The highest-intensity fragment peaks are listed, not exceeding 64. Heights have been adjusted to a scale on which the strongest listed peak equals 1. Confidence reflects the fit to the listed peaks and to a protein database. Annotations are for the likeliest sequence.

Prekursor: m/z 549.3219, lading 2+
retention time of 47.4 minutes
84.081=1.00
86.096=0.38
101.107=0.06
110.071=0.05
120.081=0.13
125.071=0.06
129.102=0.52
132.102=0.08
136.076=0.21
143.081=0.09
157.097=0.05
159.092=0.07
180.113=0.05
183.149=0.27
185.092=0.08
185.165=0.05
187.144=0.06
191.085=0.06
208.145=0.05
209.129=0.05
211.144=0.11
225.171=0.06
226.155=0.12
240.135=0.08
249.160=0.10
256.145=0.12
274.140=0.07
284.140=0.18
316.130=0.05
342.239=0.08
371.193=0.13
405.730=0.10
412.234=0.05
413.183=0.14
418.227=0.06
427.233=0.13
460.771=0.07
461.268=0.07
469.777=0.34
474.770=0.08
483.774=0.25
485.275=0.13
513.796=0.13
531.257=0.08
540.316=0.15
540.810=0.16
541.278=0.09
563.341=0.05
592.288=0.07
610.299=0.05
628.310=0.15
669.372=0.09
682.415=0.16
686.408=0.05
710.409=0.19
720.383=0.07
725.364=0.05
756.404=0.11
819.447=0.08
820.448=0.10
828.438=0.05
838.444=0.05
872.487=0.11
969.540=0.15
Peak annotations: [(84.081, "imm(K-NH3)"), (86.096, "imm(L/I)"), (101.107, "a1"), (132.102, "y1"), (159.092, "imm(W)"), (208.145, "b2-H2O"), (209.129, "b2-NH3"), (226.155, "b2"), (342.239, "y3"), (412.234, "b3"), (413.183, "internal PWE"), (418.227, "b7-H2O++"), (427.233, "b7++"), (474.770, "b8-H2O++"), (483.774, "b8++"), (485.275, "y8++"), (531.257, "internal WEKS"), (540.316, "precursor-H2O++"), (540.810, "precursor-NH3++"), (541.278, "b4"), (628.310, "internal PWEKS"), (669.372, "b5"), (686.408, "y6"), (725.364, "internal PWEKSP"), (756.404, "b6"), (872.487, "y7"), (969.540, "y8")]
Suggested sequence: KPWEKSPIL, high
Error: +1.1 ppm
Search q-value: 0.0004
Source protein: Inhibitor of Bruton tyrosine kinase (IBTK, Q9P2D0)
Order not shown by the fragments: none

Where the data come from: Derived from Homo sapiens. The sample: run type: fraction series; strain: SK-N-MC expressing HLA-A*02:01; material: cells; health: Ewing sarcoma; treatment: interferon gamma; dose: 100 IU/mL; time: 24 h; extract: HLA class I peptides (bb7.2 immunoprecipitation); fraction: 10. Undigested sample; no protease applied. Acquisition: HCD on Orbitrap Fusion.